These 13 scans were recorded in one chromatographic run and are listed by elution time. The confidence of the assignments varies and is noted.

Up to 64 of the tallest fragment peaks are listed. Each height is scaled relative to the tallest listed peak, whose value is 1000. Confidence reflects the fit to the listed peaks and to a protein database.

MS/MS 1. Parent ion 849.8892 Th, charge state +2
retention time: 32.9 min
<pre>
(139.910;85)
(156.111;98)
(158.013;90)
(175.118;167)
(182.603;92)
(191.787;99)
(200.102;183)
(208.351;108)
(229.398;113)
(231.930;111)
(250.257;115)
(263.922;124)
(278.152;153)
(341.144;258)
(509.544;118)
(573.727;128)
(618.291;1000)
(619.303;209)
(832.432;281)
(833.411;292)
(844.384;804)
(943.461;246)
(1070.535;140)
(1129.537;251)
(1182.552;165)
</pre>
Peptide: AQQNQGEVPEPQDMK
Probability correct: 0.90
PTMs: none
Chemical formula: C69H111N21O27S
Bond coverage: 6 of 14
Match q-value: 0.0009
Order not fixed by the main ion series: A1-Q2, Q3-Q5, G6-E7, P9-E10, P11-D13, M14-K15
Fragment matches: 278.152 (y_2+ +MK); 618.291 (y_5+ +PQD); 844.384 (y_7+ +PE); 943.461 (y_8+ +V); 1129.537 (y_10+ +GE); 200.102 (b_2+ +AQ); 341.144 (int(PQD))

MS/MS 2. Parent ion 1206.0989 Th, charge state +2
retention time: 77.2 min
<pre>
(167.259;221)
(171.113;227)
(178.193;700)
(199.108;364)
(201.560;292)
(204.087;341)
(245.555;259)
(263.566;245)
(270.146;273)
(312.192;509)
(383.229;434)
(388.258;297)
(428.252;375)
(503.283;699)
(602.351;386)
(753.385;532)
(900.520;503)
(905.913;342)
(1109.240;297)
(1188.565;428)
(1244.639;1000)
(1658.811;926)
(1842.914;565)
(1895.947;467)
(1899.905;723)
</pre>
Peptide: PTIAEGPSPTSEGASEANLVDLQK
Probability correct: 0.90
PTMs: none
Chemical formula: C102H167N27O40
Bond coverage: 11 of 23
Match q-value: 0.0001
Order not fixed by the main ion series: P1-T2, P7-S8, P9-E12, G13-E16, A17-L19, L22-K24
Fragment matches: 388.258 (y_3+ +LQK); 503.283 (y_4+ +D); 602.351 (y_5+ +V); 900.520 (y_8+ +ANL); 1244.639 (y_12+); 1658.811 (y_16+); 1842.914 (y_18+ +PS); 1899.905 (y_19+ +G); 199.108 (b_2+ +PT); 312.192 (b_3+ +I); 383.229 (b_4+ +A); 753.385 (b_8+); 171.113 (a_2+)

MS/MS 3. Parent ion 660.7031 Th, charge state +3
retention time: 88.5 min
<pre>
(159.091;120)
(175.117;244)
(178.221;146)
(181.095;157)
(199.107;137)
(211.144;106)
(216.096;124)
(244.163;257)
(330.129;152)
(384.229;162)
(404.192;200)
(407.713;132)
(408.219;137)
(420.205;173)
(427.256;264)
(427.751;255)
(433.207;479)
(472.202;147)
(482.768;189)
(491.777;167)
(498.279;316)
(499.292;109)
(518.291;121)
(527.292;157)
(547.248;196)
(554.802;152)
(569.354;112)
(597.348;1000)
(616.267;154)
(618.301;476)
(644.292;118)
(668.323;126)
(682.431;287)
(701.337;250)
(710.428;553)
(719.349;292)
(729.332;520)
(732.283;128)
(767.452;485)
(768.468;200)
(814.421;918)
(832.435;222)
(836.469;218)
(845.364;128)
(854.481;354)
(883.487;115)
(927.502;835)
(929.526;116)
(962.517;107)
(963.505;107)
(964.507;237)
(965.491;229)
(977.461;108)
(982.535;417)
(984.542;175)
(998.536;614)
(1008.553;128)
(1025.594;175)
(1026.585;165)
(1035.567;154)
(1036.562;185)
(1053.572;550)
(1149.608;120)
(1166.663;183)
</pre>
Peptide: RPLMVLGSQALLT[Dehydrated]PTSADK
Probability correct: 0.80
Fragment matches: 420.205 (y_4+); 618.301 (y_6+ +PT); 701.337 (y_7+ +T[Dehydrated]); 814.421 (y_8+ +L); 407.713 (y_8++); 927.502 (y_9+ +L); 998.536 (y_10+ +A); 498.279 (b_4+); 597.348 (b_5+ +V); 710.428 (b_6+ +L); 767.452 (b_7+ +G); 384.229 (b_7++); 854.481 (b_8+ +S); 427.751 (b_8++); 982.535 (b_9+ +Q); 491.777 (b_9++); 1053.572 (b_10+ +A); 527.292 (b_10++); 1166.663 (b_11+ +L); 554.802 (y_11-H2O++); 175.117 (b_3-H2O++); 836.469 (b_8-H2O+); 482.768 (b_9-H2O++); 1035.567 (b_10-H2O+); 1036.562 (b_10-NH3+); 518.291 (b_10-H2O++); 569.354 (a_5+); 682.431 (a_6+); 181.095 (int(T[Dehydrated]P)); 199.107 (int(PT)); 211.144 (int(PL)); 216.096 (int(SQ)); 472.202 (int(PTSAD))

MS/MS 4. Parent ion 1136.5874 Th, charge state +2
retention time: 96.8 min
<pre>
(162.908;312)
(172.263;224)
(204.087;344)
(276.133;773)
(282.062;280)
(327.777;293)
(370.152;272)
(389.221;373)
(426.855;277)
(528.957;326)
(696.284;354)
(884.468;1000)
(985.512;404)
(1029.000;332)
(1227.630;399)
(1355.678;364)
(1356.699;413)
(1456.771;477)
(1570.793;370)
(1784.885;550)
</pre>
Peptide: FQLVDVNTGAELTPHQTFVR
Probability correct: 0.90
PTMs: none
Chemical formula: C102H158N28O31
Bond coverage: 8 of 19
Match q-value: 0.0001
Order not fixed by the main ion series: F1-Q2, D5-V6, T8-A10, E11-L12, P14-R20
Fragment matches: 884.468 (y_7+); 985.512 (y_8+ +T); 1227.630 (y_10+ +EL); 1456.771 (y_13+ +TGA); 1570.793 (y_14+ +N); 1784.885 (y_16+ +DV); 276.133 (b_2+ +FQ); 389.221 (b_3+ +L)

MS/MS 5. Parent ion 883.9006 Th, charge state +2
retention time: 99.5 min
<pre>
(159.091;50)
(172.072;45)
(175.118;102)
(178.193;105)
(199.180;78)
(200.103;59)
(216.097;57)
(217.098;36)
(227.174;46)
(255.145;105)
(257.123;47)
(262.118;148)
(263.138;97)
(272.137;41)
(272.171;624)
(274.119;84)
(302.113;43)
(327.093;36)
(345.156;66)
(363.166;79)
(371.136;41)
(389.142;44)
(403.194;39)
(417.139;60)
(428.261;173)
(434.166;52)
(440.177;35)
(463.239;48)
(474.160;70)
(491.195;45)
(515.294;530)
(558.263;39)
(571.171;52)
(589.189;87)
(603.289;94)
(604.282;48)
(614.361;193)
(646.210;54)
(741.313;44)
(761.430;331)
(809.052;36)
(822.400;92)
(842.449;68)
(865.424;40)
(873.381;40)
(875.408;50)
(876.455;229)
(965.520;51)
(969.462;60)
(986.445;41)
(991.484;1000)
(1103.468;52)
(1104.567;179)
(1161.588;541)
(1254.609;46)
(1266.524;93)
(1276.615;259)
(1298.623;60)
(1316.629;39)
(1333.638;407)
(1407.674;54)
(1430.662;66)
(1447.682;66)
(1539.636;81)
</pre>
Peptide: GDFNGDGIDDFVSGVPR
Probability correct: 0.99
PTMs: none
Chemical formula: C76H111N21O28
Bond coverage: 13 of 16
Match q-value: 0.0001
Order not fixed by the main ion series: G1-F3, G14-V15
Fragment matches: 175.118 (y_1+ +R); 272.171 (y_2+ +P); 428.261 (y_4+ +GV); 515.294 (y_5+ +S); 614.361 (y_6+ +V); 761.430 (y_7+ +F); 876.455 (y_8+ +D); 991.484 (y_9+ +D); 1104.567 (y_10+ +I); 1161.588 (y_11+ +G); 1276.615 (y_12+ +D); 1333.638 (y_13+ +G); 1447.682 (y_14+ +N); 434.166 (b_4+); 255.145 (y_2-NH3+); 1430.662 (y_14-NH3+); 302.113 (b_3-H2O+); 417.139 (b_4-NH3+); 474.160 (b_5-NH3+); 589.189 (b_6-NH3+); 646.210 (b_7-NH3+); 172.072 (int(NG)); 262.118 (int(FN))

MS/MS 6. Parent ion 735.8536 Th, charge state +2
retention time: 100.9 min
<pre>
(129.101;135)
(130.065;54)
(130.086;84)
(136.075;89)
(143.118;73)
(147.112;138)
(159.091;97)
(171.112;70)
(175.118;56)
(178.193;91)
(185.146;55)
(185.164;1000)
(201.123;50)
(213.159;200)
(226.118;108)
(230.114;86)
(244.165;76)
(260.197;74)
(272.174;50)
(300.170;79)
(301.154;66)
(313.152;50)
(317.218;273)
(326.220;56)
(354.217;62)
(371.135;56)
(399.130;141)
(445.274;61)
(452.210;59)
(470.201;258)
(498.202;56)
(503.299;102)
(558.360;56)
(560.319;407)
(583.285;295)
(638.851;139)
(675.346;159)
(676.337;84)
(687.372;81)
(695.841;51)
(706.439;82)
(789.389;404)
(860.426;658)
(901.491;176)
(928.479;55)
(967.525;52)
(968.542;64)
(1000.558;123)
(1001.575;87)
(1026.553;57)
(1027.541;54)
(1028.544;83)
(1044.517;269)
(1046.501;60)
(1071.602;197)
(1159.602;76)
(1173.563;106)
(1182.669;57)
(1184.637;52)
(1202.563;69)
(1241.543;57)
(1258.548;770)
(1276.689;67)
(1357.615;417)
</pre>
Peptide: IVD[Dehydrated]DWANDGWGLK
Probability correct: 0.45
Close rivals: IVDD[Dehydrated]WANDGWGLK [0.45]
Fragment matches under the best match: 147.112 (y_1+ +K); 260.197 (y_2+ +L); 317.218 (y_3+ +G); 503.299 (y_4+ +W); 560.319 (y_5+ +G); 675.346 (y_6+ +D); 789.389 (y_7+ +N); 860.426 (y_8+ +A); 1046.501 (y_9+ +W); 1258.548 (y_11+ +D[Dehydrated]D); 1357.615 (y_12+ +V); 213.159 (b_2+ +IV); 129.101 (y_1-H2O+); 130.086 (y_1-NH3+); 185.164 (a_2+); 143.118 (int(GL-CO)); 171.112 (int(GL)); 399.130 (int(D[Dehydrated]DW)); 159.091 (imm(W))

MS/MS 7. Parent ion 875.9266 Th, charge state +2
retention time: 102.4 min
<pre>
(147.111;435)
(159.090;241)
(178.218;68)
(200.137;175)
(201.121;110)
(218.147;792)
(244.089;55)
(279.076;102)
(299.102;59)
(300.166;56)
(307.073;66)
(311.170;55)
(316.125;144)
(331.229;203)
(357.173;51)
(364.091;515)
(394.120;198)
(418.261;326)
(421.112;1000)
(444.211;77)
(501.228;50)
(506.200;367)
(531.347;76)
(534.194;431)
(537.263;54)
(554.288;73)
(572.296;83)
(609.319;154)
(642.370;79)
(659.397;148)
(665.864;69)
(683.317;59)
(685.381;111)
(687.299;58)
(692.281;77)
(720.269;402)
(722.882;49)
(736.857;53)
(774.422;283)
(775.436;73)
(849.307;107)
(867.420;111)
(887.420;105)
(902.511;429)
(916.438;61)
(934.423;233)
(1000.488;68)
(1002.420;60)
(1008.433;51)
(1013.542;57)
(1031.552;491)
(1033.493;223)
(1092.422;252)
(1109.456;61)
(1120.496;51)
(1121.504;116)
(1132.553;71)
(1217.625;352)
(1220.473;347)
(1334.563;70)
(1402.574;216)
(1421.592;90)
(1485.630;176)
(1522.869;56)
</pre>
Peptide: C[Pyro-carbamidomethyl]YGGLWEKDQLSIAK
Probability correct: 0.75
Fragment matches: 147.111 (y_1+ +K); 218.147 (y_2+ +A); 331.229 (y_3+ +I); 418.261 (y_4+ +S); 531.347 (y_5+ +L); 659.397 (y_6+ +Q); 774.422 (y_7+ +D); 902.511 (y_8+ +K); 1031.552 (y_9+ +E); 1217.625 (y_10+ +W); 609.319 (y_10++); 665.864 (y_11++ +L); 722.882 (y_13++ +GG); 307.073 (b_2+ +C[Pyro-carbamidomethyl]Y); 364.091 (b_3+ +G); 421.112 (b_4+ +G); 534.194 (b_5+ +L); 720.269 (b_6+ +W); 849.307 (b_7+ +E); 1092.422 (b_9+ +KD); 1220.473 (b_10+ +Q); 200.137 (y_2-H2O+); 201.121 (y_2-NH3+); 642.370 (y_6-NH3+); 1013.542 (y_9-H2O+); 1402.574 (b_12-H2O+); 279.076 (a_2+); 506.200 (a_5+); 692.281 (a_6+); 244.089 (int(DQ)); 300.166 (int(LW)); 316.125 (int(WE)); 357.173 (int(DQL)); 159.090 (imm(W))

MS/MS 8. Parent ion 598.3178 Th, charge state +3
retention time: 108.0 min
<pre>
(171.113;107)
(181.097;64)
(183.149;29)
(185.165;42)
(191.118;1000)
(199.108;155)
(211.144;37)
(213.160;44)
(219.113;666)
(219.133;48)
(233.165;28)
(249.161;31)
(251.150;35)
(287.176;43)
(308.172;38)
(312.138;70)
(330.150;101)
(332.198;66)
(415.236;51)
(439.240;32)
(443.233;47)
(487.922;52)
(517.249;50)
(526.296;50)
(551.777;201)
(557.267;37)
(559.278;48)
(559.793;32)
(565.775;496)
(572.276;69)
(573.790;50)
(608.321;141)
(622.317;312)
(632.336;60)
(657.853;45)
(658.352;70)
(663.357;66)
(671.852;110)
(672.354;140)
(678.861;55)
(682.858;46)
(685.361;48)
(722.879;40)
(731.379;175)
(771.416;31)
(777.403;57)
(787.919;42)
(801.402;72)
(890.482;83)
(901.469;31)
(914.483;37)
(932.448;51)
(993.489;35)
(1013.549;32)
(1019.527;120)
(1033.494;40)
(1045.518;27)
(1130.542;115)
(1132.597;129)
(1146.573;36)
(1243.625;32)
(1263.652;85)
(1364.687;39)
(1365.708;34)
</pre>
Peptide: AFLPTMLEINHGHIVT
Probability correct: 0.99
PTMs: none
Chemical formula: C82H129N21O22S
Bond coverage: 12 of 15
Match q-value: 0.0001
Order not fixed by the main ion series: A1-F2, G12-H13, V15-T16
Fragment matches: 219.133 (y_2+ +VT); 526.296 (y_5+ +GHI); 663.357 (y_6+ +H); 777.403 (y_7+ +N); 890.482 (y_8+ +I); 1019.527 (y_9+ +E); 1132.597 (y_10+ +L); 1263.652 (y_11+ +M); 632.336 (y_11++); 1364.687 (y_12+ +T); 682.858 (y_12++); 487.922 (y_13+++ +P); 219.113 (b_2+ +AF); 332.198 (b_3+ +L); 731.379 (b_13++); 787.919 (b_14++ +I); 722.879 (y_13-NH3++); 191.118 (a_2+); 171.113 (int(PT-CO)); 181.097 (int(PT-H2O)); 183.149 (int(LP-CO)); 185.165 (int(IV-CO)); 199.108 (int(PT)); 211.144 (int(LP)); 213.160 (int(IV)); 251.150 (int(HI)); 308.172 (int(GHI)); 312.138 (int(PTM-H2O)); 330.150 (int(PTM)); 443.233 (int(LPTM)); 572.276 (int(PTMLE)); 685.361 (int(PTMLEI))

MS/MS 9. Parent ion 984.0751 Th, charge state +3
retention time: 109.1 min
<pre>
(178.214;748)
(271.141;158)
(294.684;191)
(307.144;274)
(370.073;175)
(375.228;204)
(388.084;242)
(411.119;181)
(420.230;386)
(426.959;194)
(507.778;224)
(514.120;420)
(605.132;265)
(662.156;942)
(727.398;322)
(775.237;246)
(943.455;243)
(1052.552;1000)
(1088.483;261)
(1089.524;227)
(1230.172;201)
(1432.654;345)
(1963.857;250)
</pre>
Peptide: C[Pyro-carbamidomethyl]EDC[Carbamidomethyl]GGLLSEGDNQGC[Carbamidomethyl]YPLDGHILC[Carbamidomethyl]K
Probability correct: 0.40
Fragment matches: 307.144 (y_2+ +C[Carbamidomethyl]K); 420.230 (y_3+ +L); 727.398 (y_6+ +GHI); 1052.552 (y_9+ +PLD); 1432.654 (y_12+ +GC[Carbamidomethyl]Y); 1088.483 (y_19++); 388.084 (b_3+ +C[Pyro-carbamidomethyl]ED); 605.132 (b_5+ +C[Carbamidomethyl]G); 662.156 (b_6+ +G); 775.237 (b_7+ +L); 370.073 (b_3-H2O+)

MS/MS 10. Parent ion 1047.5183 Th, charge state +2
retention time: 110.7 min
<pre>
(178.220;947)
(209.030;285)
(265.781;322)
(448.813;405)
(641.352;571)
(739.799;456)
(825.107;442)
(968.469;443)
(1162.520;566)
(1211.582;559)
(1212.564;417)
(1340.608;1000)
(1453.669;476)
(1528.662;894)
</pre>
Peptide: SPITELLEQN[Deamidated]GGYGSATLSR
Probability correct: 0.55
Fragment matches: 968.469 (y_10+); 1211.582 (y_12+ +QN[Deamidated]); 1340.608 (y_13+ +E); 1453.669 (y_14+ +L); 641.352 (b_6+)

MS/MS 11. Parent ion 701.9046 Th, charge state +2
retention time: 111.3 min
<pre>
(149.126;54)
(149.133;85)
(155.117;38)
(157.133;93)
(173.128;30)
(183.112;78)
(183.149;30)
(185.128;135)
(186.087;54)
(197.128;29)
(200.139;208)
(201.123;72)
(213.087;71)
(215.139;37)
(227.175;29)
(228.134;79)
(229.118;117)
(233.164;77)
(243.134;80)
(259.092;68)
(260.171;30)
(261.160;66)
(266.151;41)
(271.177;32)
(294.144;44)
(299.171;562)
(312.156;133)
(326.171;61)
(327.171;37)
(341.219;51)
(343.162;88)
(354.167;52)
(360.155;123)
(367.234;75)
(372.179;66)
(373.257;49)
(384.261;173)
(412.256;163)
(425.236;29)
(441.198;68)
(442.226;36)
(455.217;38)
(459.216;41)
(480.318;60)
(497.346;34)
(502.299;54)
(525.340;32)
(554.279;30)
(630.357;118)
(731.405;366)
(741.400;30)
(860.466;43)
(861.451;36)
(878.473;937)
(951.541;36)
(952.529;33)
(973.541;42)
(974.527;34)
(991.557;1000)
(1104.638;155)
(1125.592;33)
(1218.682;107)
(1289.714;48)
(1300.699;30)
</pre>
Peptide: LANILFTQELAR[Methyl]
Probability correct: 0.85
PTMs: methylation on R12
Chemical formula: C64H107N17O18
Bond coverage: 10 of 11
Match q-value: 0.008
Order not fixed by the main ion series: A11-R12
Fragment matches: 260.171 (y_2+ +AR[Methyl]); 373.257 (y_3+ +L); 502.299 (y_4+ +E); 630.357 (y_5+ +Q); 731.405 (y_6+ +T); 878.473 (y_7+ +F); 991.557 (y_8+ +L); 1104.638 (y_9+ +I); 1218.682 (y_10+ +N); 1289.714 (y_11+ +A); 185.128 (b_2+ +LA); 299.171 (b_3+ +N); 412.256 (b_4+ +I); 525.340 (b_5+ +L); 860.466 (y_7-H2O+); 861.451 (y_7-NH3+); 973.541 (y_8-H2O+); 974.527 (y_8-NH3+); 157.133 (a_2+); 271.177 (a_3+); 384.261 (a_4+); 497.346 (a_5+); 186.087 (int(AN)); 200.139 (int(NI-CO)); 215.139 (int(EL-CO)); 227.175 (int(IL)); 228.134 (int(NI)); 233.164 (int(LF-CO)); 243.134 (int(EL)); 261.160 (int(LF)); 341.219 (int(NIL)); 442.226 (int(QELA))

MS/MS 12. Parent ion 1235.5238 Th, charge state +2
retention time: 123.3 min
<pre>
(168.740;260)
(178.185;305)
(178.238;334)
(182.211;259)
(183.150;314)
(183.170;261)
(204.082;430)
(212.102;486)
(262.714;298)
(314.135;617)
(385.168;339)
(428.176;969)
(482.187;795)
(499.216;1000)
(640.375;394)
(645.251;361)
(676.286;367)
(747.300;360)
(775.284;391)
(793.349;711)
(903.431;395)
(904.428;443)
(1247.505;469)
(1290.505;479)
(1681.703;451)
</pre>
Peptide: NPTDAYQLNYDMHNPFDIC[Carbamidomethyl]AA
Probability correct: 0.90
PTMs: carbamidomethylation on C19
Chemical formula: C107H152N28O36S2
Bond coverage: 6 of 20
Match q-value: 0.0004
Order not fixed by the main ion series: N1-P2, T3-D4, Y6-L8, N9-Y10, D11-N14, P15-A21
Fragment matches: 793.349 (y_7+); 1290.505 (y_11+); 212.102 (b_2+ +NP); 428.176 (b_4+ +TD); 499.216 (b_5+ +A); 903.431 (b_8+ +YQL); 482.187 (b_5-NH3+); 645.251 (b_6-NH3+); 314.135 (int(PTD)); 385.168 (int(PTDA)); 904.428 (b_8+ 13C)

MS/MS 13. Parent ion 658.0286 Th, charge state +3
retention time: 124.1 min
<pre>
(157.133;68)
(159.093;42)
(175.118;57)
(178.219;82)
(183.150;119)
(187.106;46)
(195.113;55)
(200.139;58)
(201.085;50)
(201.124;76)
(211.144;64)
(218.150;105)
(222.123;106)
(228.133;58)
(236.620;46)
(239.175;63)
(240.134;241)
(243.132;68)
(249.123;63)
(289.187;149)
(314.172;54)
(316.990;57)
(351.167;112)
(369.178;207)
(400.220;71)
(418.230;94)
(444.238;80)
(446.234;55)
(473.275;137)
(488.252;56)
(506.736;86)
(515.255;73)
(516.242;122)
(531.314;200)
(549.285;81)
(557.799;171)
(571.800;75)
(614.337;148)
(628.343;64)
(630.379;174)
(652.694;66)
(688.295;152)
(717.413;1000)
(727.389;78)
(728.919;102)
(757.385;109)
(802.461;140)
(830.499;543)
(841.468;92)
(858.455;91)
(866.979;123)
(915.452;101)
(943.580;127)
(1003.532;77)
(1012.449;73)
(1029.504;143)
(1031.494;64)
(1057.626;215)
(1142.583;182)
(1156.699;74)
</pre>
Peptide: [Glu->pyro-Glu]-EKEFGDKVNLLSVLEAAK
Probability correct: 0.75
Fragment matches: 218.150 (y_2+ +AK); 289.187 (y_3+ +A); 418.230 (y_4+ +E); 531.314 (y_5+ +L); 630.379 (y_6+ +V); 717.413 (y_7+ +S); 830.499 (y_8+ +L); 943.580 (y_9+ +L); 1057.626 (y_10+ +N); 1156.699 (y_11+ +V); 728.919 (y_14++ +GDK); 802.461 (y_15++ +F); 866.979 (y_16++ +E); 240.134 (b_2+ +[Glu->pyro-Glu]-EK); 369.178 (b_3+ +E); 516.242 (b_4+ +F); 688.295 (b_6+ +GD); 915.452 (b_8+ +KV); 1029.504 (b_9+ +N); 515.255 (b_9++); 1142.583 (b_10+ +L); 571.800 (b_10++); 628.343 (b_11++ +L); 200.139 (y_2-H2O+); 201.124 (y_2-NH3+); 400.220 (y_4-H2O+); 858.455 (y_16-NH3++); 222.123 (b_2-H2O+); 351.167 (b_3-H2O+); 506.736 (b_9-NH3++); 488.252 (a_4+); 228.133 (int(NL)); 243.132 (int(LE)); 314.172 (int(LEA))

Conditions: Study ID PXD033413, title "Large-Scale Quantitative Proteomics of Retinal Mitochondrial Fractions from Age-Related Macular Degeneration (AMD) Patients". The biological material was derived from Homo sapiens. Digest: trypsin. Data acquired on Orbitrap Fusion Lumos.